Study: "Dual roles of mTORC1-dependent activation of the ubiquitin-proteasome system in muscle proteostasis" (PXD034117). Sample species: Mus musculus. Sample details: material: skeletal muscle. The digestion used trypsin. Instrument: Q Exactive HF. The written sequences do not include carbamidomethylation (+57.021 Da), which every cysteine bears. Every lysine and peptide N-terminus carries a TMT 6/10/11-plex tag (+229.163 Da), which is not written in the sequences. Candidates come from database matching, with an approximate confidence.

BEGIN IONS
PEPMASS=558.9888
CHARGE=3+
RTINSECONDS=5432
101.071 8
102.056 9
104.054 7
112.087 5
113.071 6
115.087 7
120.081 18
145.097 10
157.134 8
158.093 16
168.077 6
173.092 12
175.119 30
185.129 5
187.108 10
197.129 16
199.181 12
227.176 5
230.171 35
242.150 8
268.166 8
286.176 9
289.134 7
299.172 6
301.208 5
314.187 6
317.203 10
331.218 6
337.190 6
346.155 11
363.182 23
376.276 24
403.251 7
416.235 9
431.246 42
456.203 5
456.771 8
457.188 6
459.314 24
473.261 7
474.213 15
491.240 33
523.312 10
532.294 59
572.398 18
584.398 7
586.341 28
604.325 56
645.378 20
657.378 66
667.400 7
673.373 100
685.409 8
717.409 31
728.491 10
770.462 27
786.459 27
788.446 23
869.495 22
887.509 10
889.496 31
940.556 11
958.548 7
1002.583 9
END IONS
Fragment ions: immonium Q 101.07, immonium E 102.06, immonium M 104.05, immonium R-NH3 112.09, internal-TA-CO 145.10, internal-AI-CO 157.13, y1-NH3 158.09, internal-TA 173.09, y1 175.12, internal-AI 185.13, internal-IL-CO 199.18, internal-IL 227.18, tag ion 230.17, internal-IQ 242.15, internal-LTA-H2O 268.17, internal-LTA 286.18, y2-NH3 289.13, internal-IQG 299.17, b1 317.20, y3-NH3 346.16, y3 363.18, a2 403.25, b2 431.25, y4-NH3 474.21, y4 491.24, a3 532.29, y5 604.33, a4 645.38, b4 673.37, y6 717.41, b5 786.46, y7 788.45, b6-H2O 869.50, b6 887.51, y8 889.50, b7 958.55, y9 1002.58
Peptide: SNEILTAIIQGMR, high
Formula: C69[13C]4H128N19[15N]O22S
Theoretical neutral mass: 1673.9337 Da
Precursor mass error: +6.5 ppm
Intensity explained: 67%
Bonds covered: 10 of 12
Protein match: Importin subunit beta-1 (Kpnb1, P70168)
Location: 170-182
Neutral mass: 1673.945 Da